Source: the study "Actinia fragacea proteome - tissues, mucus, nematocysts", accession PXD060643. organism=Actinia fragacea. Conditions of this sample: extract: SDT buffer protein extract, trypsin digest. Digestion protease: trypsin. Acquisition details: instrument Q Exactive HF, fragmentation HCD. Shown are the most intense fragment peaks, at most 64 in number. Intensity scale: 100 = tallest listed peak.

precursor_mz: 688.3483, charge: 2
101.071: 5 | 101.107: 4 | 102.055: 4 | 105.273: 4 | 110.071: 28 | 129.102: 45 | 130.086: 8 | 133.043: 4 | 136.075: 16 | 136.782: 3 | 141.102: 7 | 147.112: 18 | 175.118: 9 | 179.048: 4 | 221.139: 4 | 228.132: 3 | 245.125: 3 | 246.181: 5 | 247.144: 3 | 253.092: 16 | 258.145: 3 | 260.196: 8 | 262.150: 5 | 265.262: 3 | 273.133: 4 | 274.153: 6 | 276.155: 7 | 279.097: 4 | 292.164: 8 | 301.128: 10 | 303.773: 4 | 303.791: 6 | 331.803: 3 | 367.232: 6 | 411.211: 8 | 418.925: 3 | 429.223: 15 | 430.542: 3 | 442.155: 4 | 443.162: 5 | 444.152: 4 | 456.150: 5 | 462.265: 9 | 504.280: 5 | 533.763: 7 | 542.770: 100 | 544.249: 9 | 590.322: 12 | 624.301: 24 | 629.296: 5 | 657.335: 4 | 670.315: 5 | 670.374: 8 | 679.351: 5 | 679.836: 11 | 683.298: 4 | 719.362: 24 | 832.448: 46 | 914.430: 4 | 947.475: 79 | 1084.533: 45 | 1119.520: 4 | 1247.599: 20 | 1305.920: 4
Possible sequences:
1) KYHDLEQSLSR: 99%
Mods: none; Monoisotopic mass: 1374.6892 Da; Error: -5.2 ppm; Bonds covered: 9 of 10; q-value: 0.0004; Measured neutral mass: 1374.682 Da
Peak identities: y1 (175.118), y2 (262.150), y4 (462.265), y5 (590.322), y6 (719.362), y7 (832.448), y8 (947.475), y9 (1084.533), y9(2+) (542.770), y10 (1247.599), y10(2+) (624.301), b2 (292.164), b3 (429.223), b4 (544.249), b5 (657.335), b7 (914.430), y2-NH3 (245.125), y9-H2O(2+) (533.763), b2-H2O (274.153), b3-H2O (411.211), a1 (101.107), precursor-NH3(2+) (679.836), int(HD) (253.092), int(YH-CO) (273.133), int(YH) (301.128), imm Q (101.071), imm E (102.055), imm H (110.071), imm Y (136.075)